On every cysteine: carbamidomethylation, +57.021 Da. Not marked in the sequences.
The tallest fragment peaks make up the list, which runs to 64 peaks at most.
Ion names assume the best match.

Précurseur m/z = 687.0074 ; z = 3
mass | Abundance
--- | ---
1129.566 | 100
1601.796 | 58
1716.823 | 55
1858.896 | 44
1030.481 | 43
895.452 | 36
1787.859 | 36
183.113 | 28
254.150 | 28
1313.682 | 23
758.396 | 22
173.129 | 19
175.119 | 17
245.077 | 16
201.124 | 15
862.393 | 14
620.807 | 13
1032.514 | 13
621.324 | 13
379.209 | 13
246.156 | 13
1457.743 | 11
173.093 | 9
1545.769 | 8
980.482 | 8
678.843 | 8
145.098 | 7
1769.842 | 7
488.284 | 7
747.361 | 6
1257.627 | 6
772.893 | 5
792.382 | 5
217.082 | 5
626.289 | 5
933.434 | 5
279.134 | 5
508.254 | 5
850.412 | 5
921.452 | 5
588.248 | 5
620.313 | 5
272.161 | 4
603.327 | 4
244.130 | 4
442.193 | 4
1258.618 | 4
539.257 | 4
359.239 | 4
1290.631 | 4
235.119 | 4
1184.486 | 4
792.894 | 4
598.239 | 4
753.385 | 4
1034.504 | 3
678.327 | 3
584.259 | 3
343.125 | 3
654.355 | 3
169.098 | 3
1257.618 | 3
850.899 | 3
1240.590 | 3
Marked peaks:
ion	m/z
int(TA-CO)	145.098
int(TA)	173.093
a2	173.129
y1	175.119
b2-H2O	183.113
b2	201.124
int(PH)	235.119
int(TAA)	244.130
b3-H2O	254.150
b3	272.161
y3	379.209
y4	508.254
y5-H2O	603.327
y10-H2O^2	620.313
y10-NH3^2	620.807
y6	758.396
y13^2	772.893
y14-NH3^2	792.894
y7	895.452
y18^2	980.482
y8	1032.514
y9	1129.566
y10-NH3	1240.590
y10	1257.627
y12	1457.743
y14	1601.796
y15	1716.823
y16-H2O	1769.842
y16	1787.859
y17	1858.896
Best candidate: VTAAN[+0.9840]GSTVQPHHHLEGFR
Probability correct: 95%
Modified residues: deamidation on N5 | Calculated monoisotopic mass: 2058.0031 Da | Intensity explained: 70% | Backbone bonds with an ion: 15 of 18 | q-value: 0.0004 | Organism: Sordaria macrospora | Observed mass: 2058.000 Da

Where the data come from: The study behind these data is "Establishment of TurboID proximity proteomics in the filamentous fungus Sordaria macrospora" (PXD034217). Taxonomy: Sordaria macrospora. Sample details: material: mycelium; medium: Sordaria Westergaard's medium with 50 nM biotin and 40 mg/L arginine; time: 4 days growth; treatment: biotin boost 10 µM, 30 min; extract: biotin affinity purification (Strep-Tactin). Digestion enzyme: trypsin. Recorded on Q Exactive HF. The software merged each recognised isotope cluster into one peak at charge 1.